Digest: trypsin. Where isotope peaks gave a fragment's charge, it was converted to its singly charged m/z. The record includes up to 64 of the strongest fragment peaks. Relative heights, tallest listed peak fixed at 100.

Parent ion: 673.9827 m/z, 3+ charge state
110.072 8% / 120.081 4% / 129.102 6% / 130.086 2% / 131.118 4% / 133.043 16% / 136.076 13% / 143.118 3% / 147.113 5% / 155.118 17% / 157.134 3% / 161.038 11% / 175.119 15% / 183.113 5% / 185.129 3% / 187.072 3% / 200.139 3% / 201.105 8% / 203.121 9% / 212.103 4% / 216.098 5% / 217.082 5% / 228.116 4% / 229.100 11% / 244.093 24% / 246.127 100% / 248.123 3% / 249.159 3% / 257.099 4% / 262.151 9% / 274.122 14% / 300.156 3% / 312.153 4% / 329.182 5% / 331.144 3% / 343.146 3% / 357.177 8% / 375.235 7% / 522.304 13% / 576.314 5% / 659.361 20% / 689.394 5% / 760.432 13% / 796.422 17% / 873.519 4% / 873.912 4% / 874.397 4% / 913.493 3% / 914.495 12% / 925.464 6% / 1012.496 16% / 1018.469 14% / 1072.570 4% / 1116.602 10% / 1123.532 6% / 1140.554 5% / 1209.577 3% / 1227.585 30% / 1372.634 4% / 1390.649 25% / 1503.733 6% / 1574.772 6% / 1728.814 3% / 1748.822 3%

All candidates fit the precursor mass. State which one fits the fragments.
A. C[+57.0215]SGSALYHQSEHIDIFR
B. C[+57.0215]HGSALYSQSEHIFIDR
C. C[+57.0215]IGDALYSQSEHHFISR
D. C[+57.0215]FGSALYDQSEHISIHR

C

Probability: 0.99
Fragment annotation:
246.127,a2
1227.585,y10
1390.649,y11
244.093,internal GDA
659.361,y5
796.422,y6
133.043,a1
1012.496,y8
175.119,y1
274.122,b2
136.076,Imm-Y
522.304,y4
262.151,y2
357.177,internal IGDA
110.072,Imm-H
375.235,y3
1123.532,y9-NH3
1574.772,y13
1503.733,y12
925.464,y7
217.082,internal SE
1140.554,y9
216.098,internal SQ
120.081,Imm-F
873.912,y15^2
1372.634,y11-H2O
157.134,internal AL-CO
1209.577,y10-H2O
300.156,internal DAL
185.129,internal AL
331.144,b3
1728.814,y15-H2O
187.072,internal DA